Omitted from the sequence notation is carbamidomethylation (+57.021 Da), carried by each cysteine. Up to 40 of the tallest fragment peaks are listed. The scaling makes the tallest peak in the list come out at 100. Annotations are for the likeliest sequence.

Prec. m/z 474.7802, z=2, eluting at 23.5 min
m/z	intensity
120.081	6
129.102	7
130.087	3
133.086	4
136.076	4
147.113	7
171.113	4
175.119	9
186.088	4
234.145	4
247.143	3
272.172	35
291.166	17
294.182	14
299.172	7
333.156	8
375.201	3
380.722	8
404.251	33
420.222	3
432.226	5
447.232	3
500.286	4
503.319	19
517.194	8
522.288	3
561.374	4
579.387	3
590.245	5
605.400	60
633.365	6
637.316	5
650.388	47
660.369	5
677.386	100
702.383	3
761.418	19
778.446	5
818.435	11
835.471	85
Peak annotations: 147.113 -> y1, 234.145 -> y2, 291.166 -> y3, 404.251 -> y4, 503.319 -> y5, 650.388 -> y6, 778.446 -> y7, 835.471 -> y8, 171.113 -> b2, 299.172 -> b3, 129.102 -> y1-H2O, 130.087 -> y1-NH3, 633.365 -> y6-NH3, 761.418 -> y7-NH3, 380.722 -> y7-H2O^2+, 818.435 -> y8-NH3, 186.088 -> internal GQ, 247.143 -> internal FV, 333.156 -> internal GQF, 375.201 -> internal QFV, 432.226 -> internal GQFV, 120.081 -> imm(F)
Likeliest peptide: LGQFVLGSK
Estimated confidence: very high, 99%
PTMs: none
Molecular formula: C44H73N11O12
Mass error: +1.9 ppm
Backbone bonds with an ion: 8 of 8
Protein: Uncharacterized protein (PPAR00522_LOCUS11476, A0A7S0UXZ8)
Position in protein: 367-375
Order taken from the database: none

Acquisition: The sample was taken from Polytomella sp. SAG 198.80. Digest: trypsin. These spectra were measured on Q Exactive HF.